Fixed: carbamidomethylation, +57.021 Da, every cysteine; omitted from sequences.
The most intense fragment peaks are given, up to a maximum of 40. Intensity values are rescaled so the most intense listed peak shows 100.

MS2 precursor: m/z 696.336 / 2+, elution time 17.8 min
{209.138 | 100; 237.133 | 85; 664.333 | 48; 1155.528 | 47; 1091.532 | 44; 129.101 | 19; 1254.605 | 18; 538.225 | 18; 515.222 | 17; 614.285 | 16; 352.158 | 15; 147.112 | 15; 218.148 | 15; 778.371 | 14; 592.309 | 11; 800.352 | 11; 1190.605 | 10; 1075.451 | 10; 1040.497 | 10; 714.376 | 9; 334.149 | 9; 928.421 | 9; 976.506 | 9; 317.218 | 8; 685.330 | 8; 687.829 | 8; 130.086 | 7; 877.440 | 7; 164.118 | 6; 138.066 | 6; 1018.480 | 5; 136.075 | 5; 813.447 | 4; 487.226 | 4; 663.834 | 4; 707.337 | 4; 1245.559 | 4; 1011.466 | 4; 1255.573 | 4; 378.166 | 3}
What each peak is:
147.112,y1
218.148,y2
317.218,y3
592.309,y5
707.337,y6
778.371,y7
877.440,y8
1040.497,y9
1155.528,y10
1254.605,y11
237.133,b2
352.158,b3
515.222,b4
614.285,b5
685.330,b6
800.352,b7
928.421,b8
1075.451,b9
538.225,b9²⁺
1245.559,b11
129.101,y1-H2O
130.086,y1-NH3
714.376,y7-CH4SO
813.447,y8-CH4SO
976.506,y9-CH4SO
1091.532,y10-CH4SO
1190.605,y11-CH4SO
334.149,b3-H2O
209.138,a2
487.226,a4
664.333,precursor-CH4SO²⁺
687.829,precursor-NH3²⁺
378.166,internal-VDY
136.075,imm Y
Possible peptides:
#1 HVDYVADQM(+15.99)VAK (prob. 99%)
Chemical formula: C60H94N16O20S
Intensity explained: 96%
Source protein: DNA topoisomerase 2 top-2 (top-2, Q23670)
Residues: 359-370
Species: Caenorhabditis elegans

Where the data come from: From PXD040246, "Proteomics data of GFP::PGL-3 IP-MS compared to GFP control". Organism(s): Caenorhabditis elegans. Experimental condition: material: embryos; treatment: heat stress (26 °C); extract: GFP-Trap immunoprecipitation. Protein cleavage by trypsin. Precursors were fragmented using HCD; instrument: Orbitrap Exploris 480.